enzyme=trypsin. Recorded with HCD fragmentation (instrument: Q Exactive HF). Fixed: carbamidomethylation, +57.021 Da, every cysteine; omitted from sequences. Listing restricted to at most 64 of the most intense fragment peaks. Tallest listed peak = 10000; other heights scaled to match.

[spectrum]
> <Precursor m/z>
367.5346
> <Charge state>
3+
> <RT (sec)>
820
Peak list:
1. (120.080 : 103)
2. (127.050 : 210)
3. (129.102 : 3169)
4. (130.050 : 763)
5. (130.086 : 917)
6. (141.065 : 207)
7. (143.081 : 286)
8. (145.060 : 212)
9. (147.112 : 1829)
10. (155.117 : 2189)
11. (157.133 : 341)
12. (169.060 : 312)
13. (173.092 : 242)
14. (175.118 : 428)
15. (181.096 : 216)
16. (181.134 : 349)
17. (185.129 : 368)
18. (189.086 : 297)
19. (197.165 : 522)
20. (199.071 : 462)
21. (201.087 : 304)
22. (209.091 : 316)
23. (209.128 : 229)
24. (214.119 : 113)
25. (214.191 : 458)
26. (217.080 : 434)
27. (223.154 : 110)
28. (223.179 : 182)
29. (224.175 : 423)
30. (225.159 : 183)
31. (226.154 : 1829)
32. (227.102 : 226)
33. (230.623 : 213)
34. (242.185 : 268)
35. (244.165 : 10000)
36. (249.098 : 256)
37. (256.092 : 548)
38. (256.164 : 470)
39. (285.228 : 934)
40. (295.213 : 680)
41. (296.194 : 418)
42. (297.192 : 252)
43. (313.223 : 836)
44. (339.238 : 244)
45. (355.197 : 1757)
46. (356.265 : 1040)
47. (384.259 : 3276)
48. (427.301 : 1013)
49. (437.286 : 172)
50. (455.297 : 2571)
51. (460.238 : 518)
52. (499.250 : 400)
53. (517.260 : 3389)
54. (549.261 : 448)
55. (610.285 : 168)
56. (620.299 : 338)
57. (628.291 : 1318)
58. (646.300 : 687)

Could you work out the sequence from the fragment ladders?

Precursor neutral mass is 1099.582 Da (m/z 367.5346, charge state 3+).

The y series is read from the C-terminus and starts from water plus a proton (19.018):
y1 147.112: +128.094 = K
y2 244.165: +97.053 = P
y4 460.238: +216.073 = a gap, perhaps D + T, or E + S
y5 517.260: +57.022 = G
y6 646.300: +129.040 = E
Last y ion to MH+: 454.29 = a gap of unknown composition

Start at 1.007 (a proton) and follow the b series from the N-terminus:
b2 242.185: +241.178 = a gap, perhaps K + L/I
b3 313.223: +71.038 = A
b4 384.259: +71.036 = A
b5 455.297: +71.038 = A

The steps fix [241.178 Da]AAAEG[216.073 Da]PK, where a mass stands for residues that they leave open.

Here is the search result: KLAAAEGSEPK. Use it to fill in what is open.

241.178: KL, 241.179 by calculation
216.073: SE, 216.075 by calculation
Peptide mass: 1099.587 Da (calculated).

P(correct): 0.99
Peak identities: GS-H2O internal at 127.050 | y1-H2O at 129.102 | y1-NH3 at 130.086 | AA internal at 143.081 | GS internal at 145.060 | y1 at 147.112 | LA-CO internal at 157.133 | AE-CO internal at 173.092 | LA internal at 185.129 | SE-CO internal at 189.086 | SE-H2O internal at 199.071 | AE internal at 201.087 | EP-H2O internal at 209.091 | AAA internal at 214.119 | a2 at 214.191 | SE internal at 217.080 | b2-H2O at 224.175 | b2-NH3 at 225.159 | y2-H2O at 226.154 | EP internal at 227.102 | y4^2+ at 230.623 | b2 at 242.185 | y2 at 244.165 | LAA internal at 256.164 | a3 at 285.228 | b3-H2O at 295.213 | b3-NH3 at 296.194 | b3 at 313.223 | y3-H2O at 355.197 | a4 at 356.265 | b4 at 384.259 | a5 at 427.301 | b5-H2O at 437.286 | b5 at 455.297 | y4 at 460.238 | y5-H2O at 499.250 | y5 at 517.260 | y6-H2O at 628.291 | y6 at 646.300